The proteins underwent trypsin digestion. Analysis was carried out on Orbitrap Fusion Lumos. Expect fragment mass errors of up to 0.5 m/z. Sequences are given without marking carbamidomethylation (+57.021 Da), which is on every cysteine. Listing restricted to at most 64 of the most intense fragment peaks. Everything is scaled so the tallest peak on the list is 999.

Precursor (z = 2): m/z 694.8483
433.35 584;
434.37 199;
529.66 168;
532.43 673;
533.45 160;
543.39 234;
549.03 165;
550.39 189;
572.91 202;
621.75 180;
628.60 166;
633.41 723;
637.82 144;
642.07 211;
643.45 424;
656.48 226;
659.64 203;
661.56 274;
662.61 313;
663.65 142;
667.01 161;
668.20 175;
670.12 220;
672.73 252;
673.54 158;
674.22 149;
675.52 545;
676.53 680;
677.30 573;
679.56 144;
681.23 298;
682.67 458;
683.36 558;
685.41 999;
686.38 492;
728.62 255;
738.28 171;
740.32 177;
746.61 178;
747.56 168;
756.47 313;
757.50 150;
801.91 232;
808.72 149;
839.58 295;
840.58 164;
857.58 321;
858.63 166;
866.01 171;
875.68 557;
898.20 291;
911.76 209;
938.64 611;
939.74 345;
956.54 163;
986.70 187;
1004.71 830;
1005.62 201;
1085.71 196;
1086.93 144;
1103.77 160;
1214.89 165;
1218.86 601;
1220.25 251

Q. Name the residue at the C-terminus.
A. Arginine (R).

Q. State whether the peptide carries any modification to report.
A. No modifications to list.

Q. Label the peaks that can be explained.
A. 433.35: y3 +EER, 532.43: y4 +V, 633.41: y5 +T, 746.61: y6 +L, 875.68: y7 +E, 1004.71: y8 +E, 1103.77: y9 +V, 1218.86: y10 +D, 659.64: y11^2+ +V, 643.45: b6, 756.47: b7 +L, 857.58: b8 +T, 956.54: b9 +V, 1085.71: b10 +E, 839.58: b8-H2O, 938.64: b9-H2O, 434.37: y3 M+1, 533.45: y4 M+1, 757.50: b7 M+1, 840.58: b8-H2O M+1, 858.63: b8 M+1, 939.74: b9-H2O M+1, 1005.62: y8 M+1

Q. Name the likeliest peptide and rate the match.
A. AVDVEELTVEER
Estimated confidence: 99%
Other contenders: none in contention

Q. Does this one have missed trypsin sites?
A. No missed cleavages.

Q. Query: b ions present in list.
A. b6, b7, b8, b9 and b10.

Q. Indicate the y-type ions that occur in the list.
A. y3, y4, y5, y6, y7, y8, y9, y10 and y11.